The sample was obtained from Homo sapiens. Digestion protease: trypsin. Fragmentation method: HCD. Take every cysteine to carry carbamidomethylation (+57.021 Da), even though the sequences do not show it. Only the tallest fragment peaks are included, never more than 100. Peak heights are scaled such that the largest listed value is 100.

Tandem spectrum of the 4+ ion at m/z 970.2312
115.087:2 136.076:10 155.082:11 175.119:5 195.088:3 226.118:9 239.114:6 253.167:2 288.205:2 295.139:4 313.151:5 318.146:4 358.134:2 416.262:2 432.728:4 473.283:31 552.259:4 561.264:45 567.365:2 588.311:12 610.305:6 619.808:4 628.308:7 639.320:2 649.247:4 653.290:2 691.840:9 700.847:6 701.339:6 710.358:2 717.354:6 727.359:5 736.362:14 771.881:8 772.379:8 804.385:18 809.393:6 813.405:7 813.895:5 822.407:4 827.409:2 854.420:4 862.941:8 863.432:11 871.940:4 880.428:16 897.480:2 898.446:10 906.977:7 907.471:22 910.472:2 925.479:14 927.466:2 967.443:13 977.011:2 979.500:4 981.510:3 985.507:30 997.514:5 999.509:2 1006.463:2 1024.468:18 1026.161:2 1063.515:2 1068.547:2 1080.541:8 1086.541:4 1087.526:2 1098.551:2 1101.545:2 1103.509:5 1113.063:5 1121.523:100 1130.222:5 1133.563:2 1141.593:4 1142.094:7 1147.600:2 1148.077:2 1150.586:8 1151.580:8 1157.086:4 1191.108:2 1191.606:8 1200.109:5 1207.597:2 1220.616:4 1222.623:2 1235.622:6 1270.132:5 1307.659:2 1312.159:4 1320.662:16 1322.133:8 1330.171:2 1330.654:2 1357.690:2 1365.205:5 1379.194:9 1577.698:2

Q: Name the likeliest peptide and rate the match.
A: ENDLRPSLPQSYAATVARPSASSASTVPGYSEDGGALR
P(correct): 99%

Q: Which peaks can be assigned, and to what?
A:
136.076	imm(Y)
155.082	internal PG
175.119	y_1
226.118	internal PQ
288.205	y_2
295.139	internal PQS-H2O
313.151	internal PQS
318.146	internal PGY
416.262	y_4
473.283	y_5
552.259	y_11-H2O 2+
561.264	y_11 2+
588.311	y_6
628.308	b_5
649.247	internal PGYSED
691.840	b_12-H2O 2+
700.847	b_12 2+
717.354	y_7
727.359	b_13-H2O 2+
736.362	b_13 2+
771.881	b_14 2+
772.379	b_14 2+ isotope
804.385	y_8
813.405	b_15-H2O 2+
813.895	b_15-NH3 2+
822.407	b_15 2+
862.941	b_16-H2O 2+
863.432	b_16-NH3 2+
871.940	b_16 2+
897.480	a_8
898.446	b_17-H2O 2+
925.479	b_8
967.443	y_9
985.507	b_18 2+
1006.463	y_10-H2O
1024.468	y_10
1068.547	b_20-H2O 2+
1103.509	y_11-H2O
1113.063	b_21 2+
1121.523	y_11
1133.563	b_10-NH3
1148.077	b_22-NH3 2+
1150.586	b_10
1151.580	b_10 isotope
1200.109	b_23 2+
1235.622	b_24 2+
1270.132	b_25-H2O 2+
1320.662	b_26-H2O 2+
1379.194	b_27 2+